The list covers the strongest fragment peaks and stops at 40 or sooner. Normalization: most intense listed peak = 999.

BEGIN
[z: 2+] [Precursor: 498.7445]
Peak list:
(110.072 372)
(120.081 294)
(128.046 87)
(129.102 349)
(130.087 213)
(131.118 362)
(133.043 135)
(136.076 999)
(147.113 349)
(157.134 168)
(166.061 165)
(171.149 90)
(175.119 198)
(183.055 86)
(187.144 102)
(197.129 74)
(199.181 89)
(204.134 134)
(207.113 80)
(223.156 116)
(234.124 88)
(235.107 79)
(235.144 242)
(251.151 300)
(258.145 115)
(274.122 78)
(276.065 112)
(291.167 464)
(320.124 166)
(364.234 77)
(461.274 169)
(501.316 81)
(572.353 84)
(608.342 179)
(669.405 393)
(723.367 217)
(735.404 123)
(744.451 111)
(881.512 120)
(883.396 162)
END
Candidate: LC(+57.02)DFGISGK [high, 99%]
Modifications: carbamidomethylation on C2
Formula: C43H69N11O14S
Calculated monoisotopic mass: 995.4746 Da
Mass error: -0.2 ppm
Share of listed intensity explained: 39%
Cleavages seen: 7 of 8
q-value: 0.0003
Measured neutral mass: 995.474 Da
Order taken from the database: G5-I6
Matched peaks: y3 at 291.17, y1-H2O at 129.10, y1 at 147.11, imm F at 120.08, y7 at 723.37, y1-NH3 at 130.09, y6 at 608.34, y5 at 461.27, int(DFG) at 320.12, y8 at 883.40, imm C(cam) at 133.04, y2 at 204.13, int(GIS) at 258.15, b2 at 274.12

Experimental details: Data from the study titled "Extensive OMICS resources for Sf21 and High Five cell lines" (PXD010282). Organisms in this study: Spodoptera frugiperda and Trichoplusia ni. Conditions of this sample: strain: Sf21; material: cells; extract: tryptic peptides, high pH reversed-phase prefractionated; method: MaxQuant Andromeda peak list, HCD FTMS. Digestion enzyme: trypsin. Where isotope peaks gave a fragment's charge, it was converted to its singly charged m/z.